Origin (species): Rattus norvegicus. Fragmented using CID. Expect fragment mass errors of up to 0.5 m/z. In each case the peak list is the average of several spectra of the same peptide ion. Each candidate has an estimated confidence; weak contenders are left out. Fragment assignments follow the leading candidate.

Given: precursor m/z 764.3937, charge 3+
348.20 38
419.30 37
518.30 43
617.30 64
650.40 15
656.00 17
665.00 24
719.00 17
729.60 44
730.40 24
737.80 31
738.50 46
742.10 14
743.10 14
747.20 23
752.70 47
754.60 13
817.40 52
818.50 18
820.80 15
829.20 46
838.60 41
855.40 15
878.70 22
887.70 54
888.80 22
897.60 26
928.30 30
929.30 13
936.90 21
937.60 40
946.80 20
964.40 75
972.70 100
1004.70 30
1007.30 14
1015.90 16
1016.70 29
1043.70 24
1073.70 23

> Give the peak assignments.
- 348.20: y3 +SNK
- 419.30: y4 +A
- 518.30: y5 +V
- 617.30: y6 +V
- 730.40: y7 +I
- 817.40: y8 +S
- 964.40: y9 +F
- 719.00: y13(2+)
- 946.80: y17(2+)
- 855.40: b8
- 737.80: b13(2+)
- 887.70: b16(2+) +SIV
- 936.90: b17(2+) +V
- 972.70: b18(2+) +A
- 1015.90: b19(2+) +S
- 818.50: y8 13C

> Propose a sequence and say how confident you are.
GNLDVDKLNGDWFSIVVASNK
Estimated confidence: confident

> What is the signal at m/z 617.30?
You are looking at y6 at m/z 617.30, which corresponds to the last 6 residues (VVASNK), charge 1+.